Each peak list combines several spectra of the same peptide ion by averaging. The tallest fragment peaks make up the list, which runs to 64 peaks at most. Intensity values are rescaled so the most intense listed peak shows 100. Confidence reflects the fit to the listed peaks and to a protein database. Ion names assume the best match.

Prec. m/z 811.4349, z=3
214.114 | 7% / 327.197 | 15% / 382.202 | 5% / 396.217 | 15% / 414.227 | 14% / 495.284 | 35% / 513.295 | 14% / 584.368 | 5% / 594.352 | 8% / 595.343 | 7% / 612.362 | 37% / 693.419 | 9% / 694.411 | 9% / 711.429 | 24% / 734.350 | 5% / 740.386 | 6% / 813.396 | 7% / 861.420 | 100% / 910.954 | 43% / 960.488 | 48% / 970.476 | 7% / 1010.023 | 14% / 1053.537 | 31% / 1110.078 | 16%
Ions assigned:
734.350,y6
970.476,y8
861.420,y15 2+
910.954,y16 2+
960.488,y17 2+
1010.023,y18 2+
1053.537,y19 2+
1110.078,y20 2+
740.386,y20 3+
214.114,b2
327.197,b3
414.227,b4
513.295,b5
612.362,b6
711.429,b7
396.217,b4-H2O
495.284,b5-H2O
594.352,b6-H2O
693.419,b7-H2O
584.368,a6
Putative IDs: {"NVLSVVVPNC[Carbamidomethyl]PALVHVC[Carbamidomethyl]LQTGR": 0.90}
Modifications: carbamidomethylation on C10 and carbamidomethylation on C17
Molecular formula: C105H178N32O30S2
Monoisotopic mass: 2431.2828 Da
Share of listed intensity explained: 94%
Bonds covered: 8 of 21
Stretches of unproven order: N1-V2, P8-V14, H15-V16, C17-R22

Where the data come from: Material from Zea mays was analysed. These are CID spectra.